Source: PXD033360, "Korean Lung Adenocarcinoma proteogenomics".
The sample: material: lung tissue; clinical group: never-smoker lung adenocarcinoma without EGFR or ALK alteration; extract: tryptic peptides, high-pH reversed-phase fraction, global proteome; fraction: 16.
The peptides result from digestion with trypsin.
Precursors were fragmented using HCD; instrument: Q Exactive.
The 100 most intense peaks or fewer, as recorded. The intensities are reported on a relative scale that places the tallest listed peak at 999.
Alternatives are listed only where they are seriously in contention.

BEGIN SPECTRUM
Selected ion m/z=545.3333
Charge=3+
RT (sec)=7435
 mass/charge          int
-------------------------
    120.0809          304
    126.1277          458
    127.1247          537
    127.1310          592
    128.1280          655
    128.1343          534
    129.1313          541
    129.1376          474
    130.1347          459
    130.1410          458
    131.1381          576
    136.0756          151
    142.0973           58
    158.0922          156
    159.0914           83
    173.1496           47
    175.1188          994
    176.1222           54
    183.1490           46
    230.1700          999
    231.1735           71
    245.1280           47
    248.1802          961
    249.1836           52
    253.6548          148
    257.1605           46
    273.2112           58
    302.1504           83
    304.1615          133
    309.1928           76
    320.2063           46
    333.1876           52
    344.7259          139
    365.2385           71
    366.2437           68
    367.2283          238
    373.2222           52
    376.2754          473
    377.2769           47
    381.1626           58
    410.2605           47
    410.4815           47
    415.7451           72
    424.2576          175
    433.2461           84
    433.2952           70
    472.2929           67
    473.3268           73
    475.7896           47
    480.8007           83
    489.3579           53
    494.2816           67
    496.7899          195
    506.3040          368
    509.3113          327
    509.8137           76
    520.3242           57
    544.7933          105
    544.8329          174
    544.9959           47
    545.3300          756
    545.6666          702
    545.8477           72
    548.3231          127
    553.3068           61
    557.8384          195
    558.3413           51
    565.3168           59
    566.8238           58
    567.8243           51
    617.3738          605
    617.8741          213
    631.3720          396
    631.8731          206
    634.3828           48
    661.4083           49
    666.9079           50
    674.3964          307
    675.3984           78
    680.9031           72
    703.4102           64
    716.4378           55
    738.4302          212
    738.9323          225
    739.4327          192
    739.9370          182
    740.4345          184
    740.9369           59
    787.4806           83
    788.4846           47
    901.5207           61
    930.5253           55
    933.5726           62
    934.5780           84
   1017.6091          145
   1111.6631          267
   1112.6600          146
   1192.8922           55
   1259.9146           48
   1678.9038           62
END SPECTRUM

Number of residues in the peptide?
The peptide has 12 residues.

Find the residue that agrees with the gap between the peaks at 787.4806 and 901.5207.
Measured gap 114.0401 versus residue mass 114.0429: a match to asparagine (N).

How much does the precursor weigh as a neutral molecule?
A neutral mass of 1632.978 Da follows from (m/z − 1.00728) × 3.

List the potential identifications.
[TMT6plex]-HRPLNLGPFVVR
Est. probability: 0.99

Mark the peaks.
175.1188 y1, 520.3242 y4, 617.3738 y5, 309.1928 y5^2+, 674.3964 y6, 787.4806 y7, 901.5207 y8, 1111.6631 y10, 634.3828 y11^2+, 367.2283 b1, 424.2576 b5^2+, 480.8007 b6^2+, 1017.6091 b7, 509.3113 b7^2+, 557.8384 b8^2+, 631.3720 b9^2+, 680.9031 b10^2+, 158.0922 y1-17, 257.1605 y2-17, 506.3040 b2-17, 253.6548 b2-17^2+, 716.4378 b4-17, 415.7451 b5-17^2+, 472.2929 b6-17^2+, 545.3300 precursor^3+, 245.1280 int PF, 302.1504 int GPF, 120.0809 immonium F, 230.1700 whole tag, 126.1277 reporter ion, 127.1247 reporter ion, 127.1310 reporter ion, 128.1280 reporter ion, 128.1343 reporter ion, 129.1313 reporter ion, 129.1376 reporter ion, 130.1347 reporter ion, 130.1410 reporter ion, 131.1381 reporter ion, 176.1222 y1 iso1, 231.1735 whole tag iso1, 509.8137 b7^2+ iso1, 545.6666 precursor^3+ iso1, 558.3413 b8^2+ iso1, 631.8731 b9^2+ iso1, 675.3984 y6 iso1, 788.4846 y7 iso1, 1112.6600 y10 iso1

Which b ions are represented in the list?
b1, b5, b6, b7, b8, b9 and b10.

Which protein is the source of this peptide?
Large ribosomal subunit protein uL1m (MRPL1, Q9BYD6), residues 281 to 292.

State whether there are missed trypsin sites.
No missed cleavages.

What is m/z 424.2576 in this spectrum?
What appears at m/z 424.2576 is b5^2+, namely the first 5 residues (HRPLN), charge 2+.